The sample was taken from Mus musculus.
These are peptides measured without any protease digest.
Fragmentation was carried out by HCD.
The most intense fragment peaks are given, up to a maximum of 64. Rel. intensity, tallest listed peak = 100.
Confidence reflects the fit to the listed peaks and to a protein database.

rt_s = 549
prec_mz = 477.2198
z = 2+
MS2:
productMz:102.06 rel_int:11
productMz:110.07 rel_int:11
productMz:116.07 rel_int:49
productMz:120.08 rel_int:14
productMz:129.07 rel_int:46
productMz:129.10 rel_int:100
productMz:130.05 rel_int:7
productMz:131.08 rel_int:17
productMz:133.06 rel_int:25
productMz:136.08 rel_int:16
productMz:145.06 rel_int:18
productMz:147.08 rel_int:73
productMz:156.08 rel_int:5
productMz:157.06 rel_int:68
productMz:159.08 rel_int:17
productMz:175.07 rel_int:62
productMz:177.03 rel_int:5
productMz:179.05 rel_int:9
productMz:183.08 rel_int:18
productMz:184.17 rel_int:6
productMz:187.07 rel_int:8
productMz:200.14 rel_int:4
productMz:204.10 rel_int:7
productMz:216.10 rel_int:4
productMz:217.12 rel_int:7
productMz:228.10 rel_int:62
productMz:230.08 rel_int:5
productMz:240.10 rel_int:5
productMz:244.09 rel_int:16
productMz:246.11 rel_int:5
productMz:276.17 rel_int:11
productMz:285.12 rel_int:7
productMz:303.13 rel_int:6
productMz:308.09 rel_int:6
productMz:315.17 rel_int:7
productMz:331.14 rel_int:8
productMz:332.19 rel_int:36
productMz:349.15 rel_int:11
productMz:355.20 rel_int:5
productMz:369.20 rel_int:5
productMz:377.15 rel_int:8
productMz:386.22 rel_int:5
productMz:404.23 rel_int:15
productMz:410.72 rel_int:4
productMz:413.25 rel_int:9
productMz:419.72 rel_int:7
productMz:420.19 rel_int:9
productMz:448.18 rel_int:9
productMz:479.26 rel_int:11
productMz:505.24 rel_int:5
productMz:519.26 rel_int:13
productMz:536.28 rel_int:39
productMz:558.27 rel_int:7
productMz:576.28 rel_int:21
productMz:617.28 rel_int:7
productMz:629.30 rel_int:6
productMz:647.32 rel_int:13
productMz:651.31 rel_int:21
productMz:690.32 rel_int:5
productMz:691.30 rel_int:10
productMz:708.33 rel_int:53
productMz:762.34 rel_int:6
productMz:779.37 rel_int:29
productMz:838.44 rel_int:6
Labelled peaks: y1 = 133.06 | y2 = 204.10 | y3 = 332.19 | y4 = 479.26 | y5 = 536.28 | y6 = 651.31 | y7 = 708.33 | y8 = 779.37 | b2 = 175.07 | b3 = 246.11 | b4 = 303.13 | y2-NH3 = 187.07 | y3-NH3 = 315.17 | y5-NH3 = 519.26 | y7-H2O = 690.32 | y7-NH3 = 691.30 | y8-NH3 = 762.34 | b2-H2O = 157.06 | b3-H2O = 228.10 | b4-H2O = 285.12 | a2 = 147.08 | int(AG) = 129.07 | int(SA-CO) = 131.08 | int(SA) = 159.08 | int(KA) = 200.14 | int(SAG) = 216.10 | int(GDG) = 230.08 | int(AGD) = 244.09 | int(FK) = 276.17 | int(GDGF) = 377.15 | int(GFKA) = 404.23 | immonium F = 120.08
Candidates:
1. SSAGDGFKAN (0.99)
PTMs: none | Formula: C39H60N12O16 | Precursor mass error: +0.0 ppm | Backbone bonds with an ion: 8 of 9 | Protein: Sterol carrier protein 2 (Scp2, P32020) | Neutral mass: 952.425 Da